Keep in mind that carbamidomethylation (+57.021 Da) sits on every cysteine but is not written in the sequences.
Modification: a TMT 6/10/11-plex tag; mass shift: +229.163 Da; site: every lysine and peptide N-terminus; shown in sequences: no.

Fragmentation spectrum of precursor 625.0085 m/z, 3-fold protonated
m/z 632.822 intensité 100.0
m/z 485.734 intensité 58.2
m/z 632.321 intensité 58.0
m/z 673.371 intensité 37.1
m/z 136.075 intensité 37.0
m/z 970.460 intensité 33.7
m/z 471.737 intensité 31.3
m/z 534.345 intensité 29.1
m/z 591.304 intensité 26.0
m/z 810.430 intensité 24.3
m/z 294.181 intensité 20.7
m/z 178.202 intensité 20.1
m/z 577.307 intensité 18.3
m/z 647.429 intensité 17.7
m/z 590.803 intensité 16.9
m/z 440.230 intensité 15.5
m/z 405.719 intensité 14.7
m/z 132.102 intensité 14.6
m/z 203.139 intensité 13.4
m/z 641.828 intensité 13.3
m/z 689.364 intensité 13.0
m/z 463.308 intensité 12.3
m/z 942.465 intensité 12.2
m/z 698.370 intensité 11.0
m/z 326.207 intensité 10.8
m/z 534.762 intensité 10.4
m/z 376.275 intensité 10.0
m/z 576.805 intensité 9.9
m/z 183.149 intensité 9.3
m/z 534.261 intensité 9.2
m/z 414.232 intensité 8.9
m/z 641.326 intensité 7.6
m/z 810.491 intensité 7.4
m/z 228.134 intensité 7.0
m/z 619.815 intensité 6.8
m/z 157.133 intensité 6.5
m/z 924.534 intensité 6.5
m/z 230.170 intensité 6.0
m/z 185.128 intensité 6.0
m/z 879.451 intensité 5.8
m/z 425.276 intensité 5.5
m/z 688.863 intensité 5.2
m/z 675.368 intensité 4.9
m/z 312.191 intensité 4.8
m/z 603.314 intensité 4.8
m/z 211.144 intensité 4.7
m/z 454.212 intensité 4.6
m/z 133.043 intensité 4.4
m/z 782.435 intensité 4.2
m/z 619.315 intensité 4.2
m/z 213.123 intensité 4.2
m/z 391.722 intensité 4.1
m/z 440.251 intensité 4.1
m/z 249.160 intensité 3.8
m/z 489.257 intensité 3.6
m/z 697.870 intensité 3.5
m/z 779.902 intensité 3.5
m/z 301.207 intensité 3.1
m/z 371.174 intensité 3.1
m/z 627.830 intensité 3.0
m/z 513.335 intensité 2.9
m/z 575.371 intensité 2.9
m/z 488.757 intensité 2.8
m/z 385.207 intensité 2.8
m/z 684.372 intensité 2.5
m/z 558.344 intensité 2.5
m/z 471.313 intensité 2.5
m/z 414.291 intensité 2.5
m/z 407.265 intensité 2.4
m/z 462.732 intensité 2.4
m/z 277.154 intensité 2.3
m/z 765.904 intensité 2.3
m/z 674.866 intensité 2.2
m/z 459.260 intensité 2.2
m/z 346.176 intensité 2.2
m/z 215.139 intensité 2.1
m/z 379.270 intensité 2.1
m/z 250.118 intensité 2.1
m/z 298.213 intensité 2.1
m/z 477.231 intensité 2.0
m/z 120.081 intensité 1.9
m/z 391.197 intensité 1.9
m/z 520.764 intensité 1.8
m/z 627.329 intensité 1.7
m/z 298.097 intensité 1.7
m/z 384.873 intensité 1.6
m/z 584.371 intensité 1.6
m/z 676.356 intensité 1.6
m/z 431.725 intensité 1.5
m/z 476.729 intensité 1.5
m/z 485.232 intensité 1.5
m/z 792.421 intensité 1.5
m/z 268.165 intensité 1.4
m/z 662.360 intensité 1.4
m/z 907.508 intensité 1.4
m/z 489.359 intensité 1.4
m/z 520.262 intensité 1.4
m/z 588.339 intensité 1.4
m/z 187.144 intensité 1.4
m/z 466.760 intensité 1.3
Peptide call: ALGSDHCPITLYLAL, probability 99%
Mass error: +1.0 ppm
Protein match: DNA repair nuclease/redox regulator APEX1 (Apex1, P28352)
Protein positions: 303-317
Measured neutral mass: 1872.004 Da
Assignments: 132.102 (y1) | 133.043 (immonium C(cam)) | 136.075 (immonium Y) | 185.128 (y2-H2O) | 203.139 (y2) | 230.170 (cleaved tag) | 294.181 (int. PIT-H2O) | 298.213 (y3-H2O) | 301.207 (b1) | 312.191 (int. PIT) | 371.174 (int. CPI) | 405.719 (b6^2) | 414.291 (b2) | 425.276 (int. PITL) | 471.313 (b3) | 476.729 (b7-H2O^2) | 485.734 (b7^2) | 534.261 (b8^2) | 534.762 (b8^2 13C) | 558.344 (b4) | 588.339 (int. PITLY) | 590.803 (b9^2) | 632.321 (b10-H2O^2) | 641.326 (b10^2) | 673.371 (b5) | 688.863 (b11-H2O^2) | 697.870 (b11^2) | 782.435 (a6) | 792.421 (b6-H2O) | 810.430 (b6) | 942.465 (a7) | 970.460 (b7)

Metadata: Source organism: Mus musculus. Experimental condition: run type: fraction series; material: liver; genotype: Hlcs floxed; time: 24 h fasted; tmt mix: eGFP-injected control and iCre-injected Hlcs liver knockout; fraction: 9. The digesting enzyme was trypsin. Fragmentation: HCD; instrument: Orbitrap Fusion Lumos.